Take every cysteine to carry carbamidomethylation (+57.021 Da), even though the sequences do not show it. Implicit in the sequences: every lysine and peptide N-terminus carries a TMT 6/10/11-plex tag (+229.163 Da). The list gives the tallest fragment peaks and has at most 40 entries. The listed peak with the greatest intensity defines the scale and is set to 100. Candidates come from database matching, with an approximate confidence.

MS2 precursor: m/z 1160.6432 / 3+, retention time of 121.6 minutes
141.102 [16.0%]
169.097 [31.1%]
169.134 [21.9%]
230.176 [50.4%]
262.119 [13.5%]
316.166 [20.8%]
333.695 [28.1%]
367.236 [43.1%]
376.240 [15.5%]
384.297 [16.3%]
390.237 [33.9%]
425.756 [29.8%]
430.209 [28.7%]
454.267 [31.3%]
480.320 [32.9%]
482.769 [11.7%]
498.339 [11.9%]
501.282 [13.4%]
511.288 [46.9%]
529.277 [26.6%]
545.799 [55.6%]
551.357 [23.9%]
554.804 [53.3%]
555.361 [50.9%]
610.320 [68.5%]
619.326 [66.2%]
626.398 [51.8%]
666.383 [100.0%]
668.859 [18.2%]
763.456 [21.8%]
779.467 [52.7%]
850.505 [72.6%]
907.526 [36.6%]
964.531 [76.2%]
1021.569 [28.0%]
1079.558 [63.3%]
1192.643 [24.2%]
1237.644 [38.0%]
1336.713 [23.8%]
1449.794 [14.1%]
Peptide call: HIADLAGNPDLILPVPAFNVINGGSHAGNK [strong]
PTMs: only the fixed ones
Chemical formula: C151[13C]8H253N41[15N]2O44
Monoisotopic mass: 3478.9091 Da
Mass error: -0.4 ppm
Bond coverage: 8 of 29
Taxon: Homo sapiens
Ions assigned: b1 at 367.236, b2 at 480.320, b3 at 551.357, b4 at 666.383, b4++ at 333.695, b5 at 779.467, b5++ at 390.237, b6 at 850.505, b6++ at 425.756, b7 at 907.526, b7++ at 454.267, b8 at 1021.569, b8++ at 511.288, int(PAF) at 316.166, int(PAFN) at 430.209, int(PAFNV) at 529.277

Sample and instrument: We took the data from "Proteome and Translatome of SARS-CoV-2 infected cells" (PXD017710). Source species: Homo sapiens. Experimental condition: run type: fraction series; material: cells; fraction: 7. Proteins were proteolysed with trypsin. Fragmentation by HCD; spectra measured on Q Exactive HF.